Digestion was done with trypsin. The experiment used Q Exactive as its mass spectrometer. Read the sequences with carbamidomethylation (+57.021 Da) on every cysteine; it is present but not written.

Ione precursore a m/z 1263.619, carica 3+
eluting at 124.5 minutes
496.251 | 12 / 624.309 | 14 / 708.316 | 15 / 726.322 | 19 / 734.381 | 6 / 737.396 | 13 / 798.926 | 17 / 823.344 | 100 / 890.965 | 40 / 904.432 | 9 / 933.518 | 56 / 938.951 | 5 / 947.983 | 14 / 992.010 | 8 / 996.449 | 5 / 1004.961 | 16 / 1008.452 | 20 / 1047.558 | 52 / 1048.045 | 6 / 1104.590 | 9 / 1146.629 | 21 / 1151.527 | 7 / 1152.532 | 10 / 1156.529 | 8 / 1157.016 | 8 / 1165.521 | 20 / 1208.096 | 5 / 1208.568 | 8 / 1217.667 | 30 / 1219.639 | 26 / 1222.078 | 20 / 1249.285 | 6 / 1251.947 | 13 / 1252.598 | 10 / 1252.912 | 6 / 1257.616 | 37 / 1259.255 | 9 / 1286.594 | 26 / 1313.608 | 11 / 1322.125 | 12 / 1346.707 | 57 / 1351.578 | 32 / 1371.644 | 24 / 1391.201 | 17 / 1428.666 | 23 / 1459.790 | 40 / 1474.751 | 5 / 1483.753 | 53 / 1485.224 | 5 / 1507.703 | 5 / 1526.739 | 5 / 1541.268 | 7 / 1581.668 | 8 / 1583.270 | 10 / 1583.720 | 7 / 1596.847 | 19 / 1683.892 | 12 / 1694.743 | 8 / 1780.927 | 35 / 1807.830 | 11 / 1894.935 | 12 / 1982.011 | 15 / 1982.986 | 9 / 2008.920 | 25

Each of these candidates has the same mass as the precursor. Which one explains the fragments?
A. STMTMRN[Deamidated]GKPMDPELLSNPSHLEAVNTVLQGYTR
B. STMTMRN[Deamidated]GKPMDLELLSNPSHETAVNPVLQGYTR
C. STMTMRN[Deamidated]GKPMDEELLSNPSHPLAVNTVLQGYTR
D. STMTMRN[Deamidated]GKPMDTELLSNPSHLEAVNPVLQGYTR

Pick D, STMTMRN[Deamidated]GKPMDTELLSNPSHLEAVNPVLQGYTR. Ion types: b and y; matched: 13 for A, 21 for B, 13 for C and 40 for D.

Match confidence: 99%
Labelled peaks:
mz,ion
496.251,y4
624.309,y5
737.396,y6
933.518,y8
1047.558,y9
1146.629,y10
1217.667,y11
1346.707,y12
1459.790,y13
1596.847,y14
798.926,y14++
1683.892,y15
1780.927,y16
890.965,y16++
947.983,y17++
1982.011,y18
1048.045,y19++
1104.590,y20++
1219.639,y22++
1391.201,y25++
1483.753,y27++
1541.268,y28++
708.316,b6
823.344,b7
1008.452,b9
1351.578,b12
1581.668,b14
1694.743,b15
1807.830,b16
904.432,b16++
2008.920,b18
1004.961,b18++
1165.521,b21++
1222.078,b22++
1286.594,b23++
1322.125,b24++
1371.644,b25++
1428.666,b26++
1526.739,b28++
1583.270,b29++
1474.751,y27-H2O++
996.449,b18-NH3++
1156.529,b21-H2O++
1157.016,b21-NH3++
1313.608,b24-NH3++
1257.616,precursor-H2O+++